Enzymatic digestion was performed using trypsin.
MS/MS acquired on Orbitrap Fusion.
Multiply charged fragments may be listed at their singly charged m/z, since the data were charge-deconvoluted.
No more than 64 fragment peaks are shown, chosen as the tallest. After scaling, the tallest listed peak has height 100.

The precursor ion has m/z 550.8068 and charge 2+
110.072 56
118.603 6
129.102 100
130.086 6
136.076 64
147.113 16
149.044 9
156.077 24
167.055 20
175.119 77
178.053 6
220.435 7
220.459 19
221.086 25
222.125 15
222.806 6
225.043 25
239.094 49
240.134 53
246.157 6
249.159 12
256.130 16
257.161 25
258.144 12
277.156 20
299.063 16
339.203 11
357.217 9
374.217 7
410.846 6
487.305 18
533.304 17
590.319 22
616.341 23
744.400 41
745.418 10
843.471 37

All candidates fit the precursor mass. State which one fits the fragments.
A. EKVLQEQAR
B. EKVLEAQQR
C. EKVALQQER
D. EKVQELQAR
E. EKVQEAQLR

Option D: EKVQELQAR. Looking at matched b and y ions, we get 7 for A, 5 for B, 5 for C, 9 for D and 7 for E.

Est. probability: 0.99
Peak assignments:
175.119	y1
240.134	b2-H2O
246.157	y2
258.144	b2
339.203	b3-H2O
357.217	b3
374.217	y3
487.305	y4
616.341	y5
744.400	y6
843.471	y7